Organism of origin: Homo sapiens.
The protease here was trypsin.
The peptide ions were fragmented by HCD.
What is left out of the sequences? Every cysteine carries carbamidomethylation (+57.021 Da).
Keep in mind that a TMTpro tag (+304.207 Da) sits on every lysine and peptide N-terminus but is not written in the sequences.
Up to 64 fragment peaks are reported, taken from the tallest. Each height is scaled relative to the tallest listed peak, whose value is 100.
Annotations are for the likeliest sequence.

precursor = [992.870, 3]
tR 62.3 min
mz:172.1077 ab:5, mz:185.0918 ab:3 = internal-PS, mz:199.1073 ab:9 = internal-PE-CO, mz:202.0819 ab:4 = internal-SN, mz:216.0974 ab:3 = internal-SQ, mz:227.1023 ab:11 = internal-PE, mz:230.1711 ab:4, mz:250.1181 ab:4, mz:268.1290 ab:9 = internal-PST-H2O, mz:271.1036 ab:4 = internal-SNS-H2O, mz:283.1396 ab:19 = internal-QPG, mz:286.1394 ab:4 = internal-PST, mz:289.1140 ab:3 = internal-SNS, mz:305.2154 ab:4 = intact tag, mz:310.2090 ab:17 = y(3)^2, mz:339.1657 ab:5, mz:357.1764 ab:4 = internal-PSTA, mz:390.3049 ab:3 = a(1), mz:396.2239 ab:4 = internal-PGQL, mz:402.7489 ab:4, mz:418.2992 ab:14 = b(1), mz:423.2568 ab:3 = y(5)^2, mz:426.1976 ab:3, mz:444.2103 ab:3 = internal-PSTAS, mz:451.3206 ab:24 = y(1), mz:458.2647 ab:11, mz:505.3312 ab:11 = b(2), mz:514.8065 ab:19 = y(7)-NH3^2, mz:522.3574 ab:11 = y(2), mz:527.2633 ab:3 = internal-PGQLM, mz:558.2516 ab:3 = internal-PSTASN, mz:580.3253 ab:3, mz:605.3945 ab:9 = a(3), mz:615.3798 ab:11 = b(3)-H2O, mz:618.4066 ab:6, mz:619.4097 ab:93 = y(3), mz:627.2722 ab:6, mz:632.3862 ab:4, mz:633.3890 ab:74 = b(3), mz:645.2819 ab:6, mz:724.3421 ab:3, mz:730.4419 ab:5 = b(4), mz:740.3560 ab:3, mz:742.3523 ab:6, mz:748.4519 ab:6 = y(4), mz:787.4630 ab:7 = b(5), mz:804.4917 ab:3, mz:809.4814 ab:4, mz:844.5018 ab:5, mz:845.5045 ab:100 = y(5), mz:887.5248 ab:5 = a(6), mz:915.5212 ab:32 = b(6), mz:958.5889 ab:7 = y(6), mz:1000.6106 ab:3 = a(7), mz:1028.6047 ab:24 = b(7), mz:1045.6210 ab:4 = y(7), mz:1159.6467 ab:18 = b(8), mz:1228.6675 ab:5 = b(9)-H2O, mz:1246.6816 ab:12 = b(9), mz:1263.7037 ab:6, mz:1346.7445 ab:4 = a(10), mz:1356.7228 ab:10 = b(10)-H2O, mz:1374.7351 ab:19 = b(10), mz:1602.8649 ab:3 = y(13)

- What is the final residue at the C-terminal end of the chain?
  Lysine [K].

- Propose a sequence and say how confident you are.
  LSQPGQLMSQPSTASNSLPEPAK - 0.95

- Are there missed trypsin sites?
  Missed cleavages: none.

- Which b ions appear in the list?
  b1, b2, b3, b4, b5, b6, b7, b8, b9 and b10.

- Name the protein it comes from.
  Inhibitor of nuclear factor kappa-B kinase subunit beta (IKBKB, O14920), residues 681 to 703.